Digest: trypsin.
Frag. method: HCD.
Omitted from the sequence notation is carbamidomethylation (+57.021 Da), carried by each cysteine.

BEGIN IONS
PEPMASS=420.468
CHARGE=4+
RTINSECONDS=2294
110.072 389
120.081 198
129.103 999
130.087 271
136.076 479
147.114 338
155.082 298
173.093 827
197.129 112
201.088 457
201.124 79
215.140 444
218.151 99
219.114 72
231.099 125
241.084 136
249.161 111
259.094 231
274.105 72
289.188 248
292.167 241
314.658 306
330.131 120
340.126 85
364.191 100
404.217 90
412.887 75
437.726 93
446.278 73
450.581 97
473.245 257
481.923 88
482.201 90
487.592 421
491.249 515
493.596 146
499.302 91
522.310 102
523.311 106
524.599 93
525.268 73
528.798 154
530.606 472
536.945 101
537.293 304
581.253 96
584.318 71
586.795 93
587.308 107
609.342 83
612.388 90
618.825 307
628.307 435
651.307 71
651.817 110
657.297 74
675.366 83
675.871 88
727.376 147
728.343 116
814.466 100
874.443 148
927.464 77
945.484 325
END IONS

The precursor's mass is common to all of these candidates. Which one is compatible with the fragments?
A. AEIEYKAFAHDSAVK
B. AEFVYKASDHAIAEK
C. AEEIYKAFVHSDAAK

C, which is AEEIYKAFVHSDAAK. In terms of matched b and y ions, the counts are 12 for A, 3 for B and 21 for C.

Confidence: 0.99
Peak labels:
mz,ion
110.072,immonium H
120.081,immonium F
129.103,y1-H2O+
130.087,y1-NH3+
136.076,immonium Y
147.114,y1+
173.093,a2+
201.088,b2+
201.124,y2-NH3+
218.151,y2+
219.114,internal AF
231.099,internal EE-CO
241.084,internal EE-H2O
259.094,internal EE
274.105,internal SDA
289.188,y3+
292.167,internal YK
314.658,y6++
330.131,b3+
340.126,internal HSD
364.191,y7++
404.217,y4+
412.887,y11+++
437.726,y8++
446.278,internal KAFV
450.581,y12+++
473.245,y9++
491.249,y5+
493.596,y13+++
537.293,y10++
618.825,y11++
628.307,y6+
675.366,y12++
675.871,y12++ isotope
727.376,y7+
874.443,y8+
927.464,y9-H2O+
945.484,y9+